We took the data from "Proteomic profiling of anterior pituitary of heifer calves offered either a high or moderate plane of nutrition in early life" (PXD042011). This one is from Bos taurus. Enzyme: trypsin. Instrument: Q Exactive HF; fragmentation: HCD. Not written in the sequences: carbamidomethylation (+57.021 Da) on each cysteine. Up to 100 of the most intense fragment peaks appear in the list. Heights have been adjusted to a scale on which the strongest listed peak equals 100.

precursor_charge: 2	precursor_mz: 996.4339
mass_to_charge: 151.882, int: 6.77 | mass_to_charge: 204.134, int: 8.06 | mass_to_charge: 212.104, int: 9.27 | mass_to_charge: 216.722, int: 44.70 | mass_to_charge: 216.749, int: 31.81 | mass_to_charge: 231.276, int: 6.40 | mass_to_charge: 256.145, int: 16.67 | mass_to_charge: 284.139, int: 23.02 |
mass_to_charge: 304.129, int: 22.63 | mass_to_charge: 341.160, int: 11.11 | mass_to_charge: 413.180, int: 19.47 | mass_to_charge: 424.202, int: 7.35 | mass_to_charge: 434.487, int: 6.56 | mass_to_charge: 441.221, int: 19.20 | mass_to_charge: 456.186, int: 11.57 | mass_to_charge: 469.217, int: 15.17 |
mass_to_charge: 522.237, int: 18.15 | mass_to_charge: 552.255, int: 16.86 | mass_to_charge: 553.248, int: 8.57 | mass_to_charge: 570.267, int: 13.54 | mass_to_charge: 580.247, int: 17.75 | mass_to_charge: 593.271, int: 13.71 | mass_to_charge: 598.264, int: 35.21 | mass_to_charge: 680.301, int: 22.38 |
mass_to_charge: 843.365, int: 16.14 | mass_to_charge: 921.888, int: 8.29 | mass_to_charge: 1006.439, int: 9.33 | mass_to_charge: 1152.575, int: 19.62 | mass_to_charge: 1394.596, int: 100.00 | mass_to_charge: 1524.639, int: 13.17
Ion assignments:
212.10 → int GGP
256.15 → int PW-CO
284.14 → int PW
341.16 → int GPW
413.18 → int PWE
441.22 → a5
469.22 → b5
522.24 → y4
570.27 → a6
580.25 → b6-H2O
593.27 → y5
598.26 → b6
680.30 → y6
843.37 → y7
1006.44 → y8
1394.60 → y11
Possible identities:
* AGGPWEPYQYYSASCQK (prob. 90%)
Mods: only the fixed ones; Chemical formula: C90H122N22O28S; Monoisotopic mass: 1990.8520 Da; Precursor mass error: +0.6 ppm; Explained intensity: 63%; Backbone bonds with an ion: 7 of 16; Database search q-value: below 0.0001; From protein: Laminin subunit gamma 3 (LAMC3, F1N0T1); Residues whose order the peaks leave open: A1-W5, P7-Q9, S14-K17